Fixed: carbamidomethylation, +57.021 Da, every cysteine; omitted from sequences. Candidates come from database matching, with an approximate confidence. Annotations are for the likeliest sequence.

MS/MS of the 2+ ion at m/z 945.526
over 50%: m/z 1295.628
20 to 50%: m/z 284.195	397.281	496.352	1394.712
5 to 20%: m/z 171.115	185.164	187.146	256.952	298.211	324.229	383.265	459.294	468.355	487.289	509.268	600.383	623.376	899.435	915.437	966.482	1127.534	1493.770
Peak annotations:
509.27,y5
899.44,y9
1127.53,y11
1295.63,y13
1394.71,y14
1493.77,y15
171.12,b2
284.20,b3
397.28,b4
496.35,b5
468.36,a5
298.21,internal ALL
Possible identities:
1. VALLVVPAEVGGFEGAFSK: good, 90%
Calculated mass: 1889.0299 Da | Matched intensity: 74% | Bonds covered: 8 of 18 | Observed mass: 1889.037 Da | Residues whose order the peaks leave open: V1-A2, P7-A8, E9-V10, G11-E14, G15-K19

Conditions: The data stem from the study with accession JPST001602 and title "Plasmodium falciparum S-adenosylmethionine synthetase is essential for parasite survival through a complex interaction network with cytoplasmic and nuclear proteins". Sample details: organism: Plasmodium falciparum; strain: NF54; extract: streptavidin pull-down of biotinylated proteins; method: nanoLC-MS/MS Orbitrap Exploris 480 DDA positive mode. enzyme=trypsin. The peptide ions were fragmented by HCD.